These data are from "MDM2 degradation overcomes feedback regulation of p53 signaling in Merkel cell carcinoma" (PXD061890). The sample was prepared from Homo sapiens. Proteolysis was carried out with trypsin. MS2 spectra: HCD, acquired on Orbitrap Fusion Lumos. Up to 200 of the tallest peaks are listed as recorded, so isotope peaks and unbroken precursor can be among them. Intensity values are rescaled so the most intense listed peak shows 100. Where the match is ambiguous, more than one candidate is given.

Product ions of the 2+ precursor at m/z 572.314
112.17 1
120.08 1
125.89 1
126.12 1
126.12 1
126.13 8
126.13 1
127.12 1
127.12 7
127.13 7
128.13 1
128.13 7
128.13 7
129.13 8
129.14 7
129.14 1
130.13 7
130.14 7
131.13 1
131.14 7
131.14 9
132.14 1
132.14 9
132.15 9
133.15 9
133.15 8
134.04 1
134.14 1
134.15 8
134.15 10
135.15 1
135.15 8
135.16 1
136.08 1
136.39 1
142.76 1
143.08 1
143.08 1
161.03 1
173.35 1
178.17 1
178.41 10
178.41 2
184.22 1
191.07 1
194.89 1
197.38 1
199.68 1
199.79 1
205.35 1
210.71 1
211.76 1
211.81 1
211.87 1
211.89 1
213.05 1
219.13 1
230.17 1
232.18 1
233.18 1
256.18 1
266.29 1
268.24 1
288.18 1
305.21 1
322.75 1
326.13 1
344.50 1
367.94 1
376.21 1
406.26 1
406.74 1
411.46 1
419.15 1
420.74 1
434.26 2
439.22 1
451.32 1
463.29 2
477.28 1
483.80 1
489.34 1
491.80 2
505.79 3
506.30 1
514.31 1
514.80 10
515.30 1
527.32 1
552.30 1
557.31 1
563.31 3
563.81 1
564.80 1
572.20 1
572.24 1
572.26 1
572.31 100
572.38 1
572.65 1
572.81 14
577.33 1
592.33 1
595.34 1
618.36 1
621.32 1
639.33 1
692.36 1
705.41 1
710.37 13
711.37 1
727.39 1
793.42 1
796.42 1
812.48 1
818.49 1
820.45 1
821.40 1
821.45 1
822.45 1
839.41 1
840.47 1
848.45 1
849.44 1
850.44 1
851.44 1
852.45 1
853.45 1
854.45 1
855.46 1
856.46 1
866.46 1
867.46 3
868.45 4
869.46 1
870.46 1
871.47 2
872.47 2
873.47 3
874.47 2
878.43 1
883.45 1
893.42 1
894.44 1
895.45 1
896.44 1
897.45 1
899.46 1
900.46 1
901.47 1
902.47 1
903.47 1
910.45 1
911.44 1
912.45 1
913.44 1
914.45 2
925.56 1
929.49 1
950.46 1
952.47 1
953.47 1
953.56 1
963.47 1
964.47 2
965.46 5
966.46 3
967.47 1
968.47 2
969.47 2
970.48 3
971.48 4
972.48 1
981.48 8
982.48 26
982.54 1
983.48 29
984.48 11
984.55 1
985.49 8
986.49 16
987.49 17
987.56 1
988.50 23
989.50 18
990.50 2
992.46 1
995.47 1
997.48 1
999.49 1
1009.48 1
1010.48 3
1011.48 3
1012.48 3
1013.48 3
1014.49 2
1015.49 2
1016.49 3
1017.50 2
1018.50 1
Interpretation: (tmtpro)-EASILLGD + a sodium ion in place of a proton (+21.982 Da) (site open)
How sure: weak, 40%
Runners-up: none found
Observed mass: 1142.613 Da
Interpreted peaks:
213.05: y2
326.13: y3
439.22: y4
552.30: y5
639.33: y6
710.37: y7
434.26: b1
592.33: b3
705.41: b4
818.49: b5
621.32: y6-H2O
692.36: y7-H2O
406.26: a1
563.31: prec-H2O^2
572.31: prec^2
305.21: cleaved tag
126.12: tag reporter
126.12: tag reporter
126.13: tag reporter
126.13: tag reporter
127.12: tag reporter
127.12: tag reporter
127.13: tag reporter
128.13: tag reporter
128.13: tag reporter
128.13: tag reporter
129.13: tag reporter
129.14: tag reporter
129.14: tag reporter
130.13: tag reporter
130.14: tag reporter
131.13: tag reporter
131.14: tag reporter
131.14: tag reporter
132.14: tag reporter
132.14: tag reporter
132.15: tag reporter
133.15: tag reporter
133.15: tag reporter
134.14: tag reporter
134.15: tag reporter
134.15: tag reporter
135.15: tag reporter
135.15: tag reporter
135.16: tag reporter
563.81: prec-H2O^2 iso1
572.81: prec^2 iso1
711.37: y7 iso1